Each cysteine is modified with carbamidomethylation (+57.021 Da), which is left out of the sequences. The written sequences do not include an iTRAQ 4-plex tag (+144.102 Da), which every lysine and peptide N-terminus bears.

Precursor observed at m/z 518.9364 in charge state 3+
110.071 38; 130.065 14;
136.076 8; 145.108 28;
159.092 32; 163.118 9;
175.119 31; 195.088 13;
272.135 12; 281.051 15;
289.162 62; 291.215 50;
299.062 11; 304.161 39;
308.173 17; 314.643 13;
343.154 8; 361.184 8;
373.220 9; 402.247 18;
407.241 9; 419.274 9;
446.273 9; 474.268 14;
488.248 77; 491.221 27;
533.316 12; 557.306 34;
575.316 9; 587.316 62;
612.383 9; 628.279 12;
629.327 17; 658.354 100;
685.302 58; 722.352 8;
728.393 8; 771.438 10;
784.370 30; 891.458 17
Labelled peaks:
y1 +R 175.119
y2 +N 289.162
y4 +SD 491.221
y5 +H 628.279
y5++ 314.643
y6 +G 685.302
y6++ 343.154
y7 +V 784.370
b2 +ID 373.220
b3 +D 488.248
b4 +V 587.316
b5 +A 658.354
b6 +I 771.438
y2-NH3 272.135
internal GH 195.088
internal IVGH 407.241
imm. H 110.071
cleaved tag 145.108
Assignment: IDDVAIVGHSDNR (prob. 0.99)
Error: -3.0 ppm
Intensity explained: 62%
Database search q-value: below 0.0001
Taxon: Mus musculus
Residues whose order the peaks leave open: I1-D2, S10-D11

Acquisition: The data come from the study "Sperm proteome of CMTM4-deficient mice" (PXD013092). The sample material stems from Mus musculus. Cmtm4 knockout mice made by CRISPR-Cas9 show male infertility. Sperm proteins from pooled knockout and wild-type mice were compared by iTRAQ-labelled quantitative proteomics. Experimental condition: material: sperm; itraq mix: Cmtm4 knockout and wild type. The protease here was trypsin. MS instrument: Q Exactive.